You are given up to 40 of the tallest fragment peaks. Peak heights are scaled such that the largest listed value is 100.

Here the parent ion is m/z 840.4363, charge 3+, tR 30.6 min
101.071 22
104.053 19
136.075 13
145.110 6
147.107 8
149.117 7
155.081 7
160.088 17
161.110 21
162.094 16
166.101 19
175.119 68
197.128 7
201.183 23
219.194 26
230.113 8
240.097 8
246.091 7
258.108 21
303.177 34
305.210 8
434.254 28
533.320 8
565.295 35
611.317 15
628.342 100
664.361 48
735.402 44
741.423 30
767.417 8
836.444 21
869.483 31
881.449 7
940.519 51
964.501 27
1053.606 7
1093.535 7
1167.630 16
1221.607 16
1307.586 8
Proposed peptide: [+304.2054]-EMVATQEQMNLAQLPVEQR
ID confidence: 99%
Theoretical neutral mass: 2518.2826 Da
Mass error: +1.8 ppm
Share of listed intensity explained: 78%
Bonds covered: 16 of 18
Taxon: Acanthochromis polyacanthus
Stretches of unproven order: P15-E17
Fragment assignments: 101.071 [Q immonium] | 104.053 [M immonium] | 175.119 [y1] | 197.128 [PV internal] | 230.113 [TQ internal] | 240.097 [QE-H2O internal] | 246.091 [MN internal] | 258.108 [QE internal] | 303.177 [y2] | 305.210 [whole tag] | 434.254 [b1] | 565.295 [b2] | 611.317 [y5-NH3] | 628.342 [y5] | 664.361 [b3] | 735.402 [b4] | 741.423 [y6] | 836.444 [b5] | 869.483 [y7] | 940.519 [y8] | 964.501 [b6] | 1053.606 [y9] | 1093.535 [b7] | 1167.630 [y10] | 1221.607 [b8]

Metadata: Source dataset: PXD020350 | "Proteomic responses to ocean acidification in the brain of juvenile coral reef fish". The sample is from Acanthochromis polyacanthus. Sample details: material: whole brain; time: juvenile, 5 weeks old; extract: protein, tryptic peptides, SCX fractionated; mixed channels: control and elevated CO2 (short-term, long-term, inter-generational) for sensitive and tolerant parental phenotypes. The sample was digested using trypsin. The instrument in this experiment was Q Exactive HF.